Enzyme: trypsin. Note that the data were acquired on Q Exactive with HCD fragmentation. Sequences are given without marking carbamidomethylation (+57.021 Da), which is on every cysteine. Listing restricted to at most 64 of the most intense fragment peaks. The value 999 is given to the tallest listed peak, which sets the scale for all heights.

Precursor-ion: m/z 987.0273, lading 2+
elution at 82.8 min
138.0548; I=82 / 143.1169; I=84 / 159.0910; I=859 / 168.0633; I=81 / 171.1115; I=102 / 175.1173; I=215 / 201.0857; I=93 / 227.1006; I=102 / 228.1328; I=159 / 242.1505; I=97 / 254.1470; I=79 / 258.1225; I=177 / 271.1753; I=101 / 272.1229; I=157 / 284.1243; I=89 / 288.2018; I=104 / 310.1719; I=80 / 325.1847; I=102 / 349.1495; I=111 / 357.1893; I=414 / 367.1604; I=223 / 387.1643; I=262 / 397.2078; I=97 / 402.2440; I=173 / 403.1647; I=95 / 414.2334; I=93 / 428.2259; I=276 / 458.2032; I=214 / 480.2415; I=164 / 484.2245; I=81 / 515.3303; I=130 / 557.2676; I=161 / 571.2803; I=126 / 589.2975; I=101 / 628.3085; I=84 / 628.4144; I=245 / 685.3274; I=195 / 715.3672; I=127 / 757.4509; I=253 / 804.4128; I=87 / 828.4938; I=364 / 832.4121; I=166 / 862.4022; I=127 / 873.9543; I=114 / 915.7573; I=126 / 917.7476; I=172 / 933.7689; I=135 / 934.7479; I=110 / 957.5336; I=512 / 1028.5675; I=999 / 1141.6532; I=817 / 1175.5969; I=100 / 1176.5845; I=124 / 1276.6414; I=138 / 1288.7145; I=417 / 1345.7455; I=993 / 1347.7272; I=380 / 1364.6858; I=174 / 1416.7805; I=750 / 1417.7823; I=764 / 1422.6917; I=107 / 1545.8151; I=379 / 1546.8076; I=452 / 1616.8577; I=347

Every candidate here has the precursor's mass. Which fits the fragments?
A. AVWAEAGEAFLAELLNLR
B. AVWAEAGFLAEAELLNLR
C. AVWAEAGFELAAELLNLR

B; AVWAEAGFLAEAELLNLR. Matching the b and y ions to the spectrum gives 18 for A, 22 for B and 20 for C.

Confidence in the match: very strong, 99%
Annotated peaks: 143.12: a2+, 159.09: Imm-W, 171.11: b2+, 175.12: y1+, 201.09: internal AE, 228.13: internal LN, 258.12: internal WA, 271.18: y2-NH3+, 272.12: internal AEA, 288.20: y2+, 357.19: b3+, 387.16: internal WAE, 402.24: y3+, 428.23: b4+, 458.20: internal WAEA, 515.33: y4+, 557.27: b5+, 628.31: b6+, 628.41: y5+, 685.33: b7+, 757.45: y6+, 828.49: y7+, 832.41: b8+, 957.53: y8+, 1028.57: y9+, 1141.65: y10+, 1288.71: y11+, 1345.75: y12+, 1416.78: y13+, 1417.78: y13+ iso1, 1545.82: y14+, 1546.81: y14+ iso1, 1616.86: y15+